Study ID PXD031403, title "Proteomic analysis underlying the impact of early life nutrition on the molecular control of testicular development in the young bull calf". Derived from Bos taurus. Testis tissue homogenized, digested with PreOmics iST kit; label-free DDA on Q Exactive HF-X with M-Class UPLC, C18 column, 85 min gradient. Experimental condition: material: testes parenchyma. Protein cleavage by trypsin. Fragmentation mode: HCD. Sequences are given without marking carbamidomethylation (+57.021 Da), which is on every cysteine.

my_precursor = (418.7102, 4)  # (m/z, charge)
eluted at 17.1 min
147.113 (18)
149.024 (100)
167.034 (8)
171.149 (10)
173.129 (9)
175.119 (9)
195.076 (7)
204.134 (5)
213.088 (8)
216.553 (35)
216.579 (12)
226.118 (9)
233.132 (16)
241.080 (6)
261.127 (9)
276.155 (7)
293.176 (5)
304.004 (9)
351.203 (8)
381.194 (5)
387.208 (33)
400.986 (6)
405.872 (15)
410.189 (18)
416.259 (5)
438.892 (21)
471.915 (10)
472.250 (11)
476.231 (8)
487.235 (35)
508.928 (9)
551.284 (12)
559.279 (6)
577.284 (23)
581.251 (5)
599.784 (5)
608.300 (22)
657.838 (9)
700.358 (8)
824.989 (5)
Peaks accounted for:
* 147.113 = y1
* 241.080 = b2-H2O
* 276.155 = y2
* 381.194 = y6^2+
* 405.872 = y10^3+
* 438.892 = y11^3+
* 471.915 = y12^3+
* 472.250 = y12^3+ iso1
* 476.231 = y4
* 487.235 = y8^2+
* 551.284 = y9^2+
* 599.784 = y10-NH3^2+
* 608.300 = y10^2+
* 657.838 = y11^2+
What it could be:
1. EEVVNKPDREEAEK [0.99]
Elemental formula: C69H114N20O28 | Error: +0.3 ppm | Matched intensity: 33% | Bond coverage: 9 of 13 | From protein: Telomerase-binding protein EST1A (SMG6, A0AAA9TNL5) | Order taken from the database: P7-D8, R9-E10, E11-A12